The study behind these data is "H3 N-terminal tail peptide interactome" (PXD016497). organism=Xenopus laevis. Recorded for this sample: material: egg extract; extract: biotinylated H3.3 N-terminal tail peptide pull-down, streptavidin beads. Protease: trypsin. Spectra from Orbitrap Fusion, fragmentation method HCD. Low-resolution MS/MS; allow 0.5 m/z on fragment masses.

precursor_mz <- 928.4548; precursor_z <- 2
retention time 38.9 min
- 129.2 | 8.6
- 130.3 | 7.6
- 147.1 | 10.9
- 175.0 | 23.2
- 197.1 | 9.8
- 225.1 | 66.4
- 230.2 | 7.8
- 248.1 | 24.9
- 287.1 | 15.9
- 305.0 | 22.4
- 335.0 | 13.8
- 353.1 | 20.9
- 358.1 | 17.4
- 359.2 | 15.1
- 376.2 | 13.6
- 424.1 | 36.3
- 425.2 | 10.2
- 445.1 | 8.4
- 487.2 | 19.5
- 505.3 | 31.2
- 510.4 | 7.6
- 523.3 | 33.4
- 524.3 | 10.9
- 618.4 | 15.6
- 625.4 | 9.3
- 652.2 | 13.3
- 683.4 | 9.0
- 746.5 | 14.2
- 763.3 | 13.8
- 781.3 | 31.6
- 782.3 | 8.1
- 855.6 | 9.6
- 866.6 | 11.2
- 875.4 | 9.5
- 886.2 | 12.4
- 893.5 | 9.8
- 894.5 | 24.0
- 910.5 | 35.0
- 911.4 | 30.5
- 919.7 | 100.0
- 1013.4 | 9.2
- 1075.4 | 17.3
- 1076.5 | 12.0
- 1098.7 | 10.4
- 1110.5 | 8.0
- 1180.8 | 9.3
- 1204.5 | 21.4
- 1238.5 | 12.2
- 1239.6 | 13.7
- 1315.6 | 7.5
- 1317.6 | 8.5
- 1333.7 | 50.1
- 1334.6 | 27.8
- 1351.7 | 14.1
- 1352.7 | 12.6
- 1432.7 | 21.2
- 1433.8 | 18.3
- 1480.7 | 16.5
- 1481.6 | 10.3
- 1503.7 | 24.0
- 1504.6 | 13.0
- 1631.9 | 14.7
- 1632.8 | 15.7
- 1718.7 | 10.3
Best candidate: HSQAVEELSEQLEQTK - 99%
PTMs: none | Theoretical neutral mass: 1854.8959 Da | Mass error: -0.5 ppm | Bond coverage: 15 of 15 | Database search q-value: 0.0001 | Measured neutral mass: 1854.895 Da
Marked peaks:
ion	m/z
p-H2O++	919.7
b2	225.1
y11	1333.7
b4	424.1
b5	523.3
b7	781.3
y4	505.3
y2	248.1
y13	1503.7
b8	894.5
y10	1204.5
y12	1432.7
b3	353.1
y4-H2O	487.2
y12 iso1	1433.8
y3-H2O	358.1
y9	1075.4
b13	1480.7
y14 iso1	1632.8
y5	618.4
y14	1631.9
y6	746.5
b12	1351.7
b3-H2O	335.0
b7-H2O	763.3
y3	376.2
b6	652.2
y13 iso1	1504.6
b12 iso1	1352.7
b11	1238.5
y9 iso1	1076.5
b5 iso1	524.3
y1	147.1
b13 iso1	1481.6
y15	1718.7
b4 iso1	425.2
a2	197.1
b15++	855.6
y7	875.4
y1-H2O	129.2
b7 iso1	782.3
b10	1110.5
y2-H2O	230.2
y11-H2O	1315.6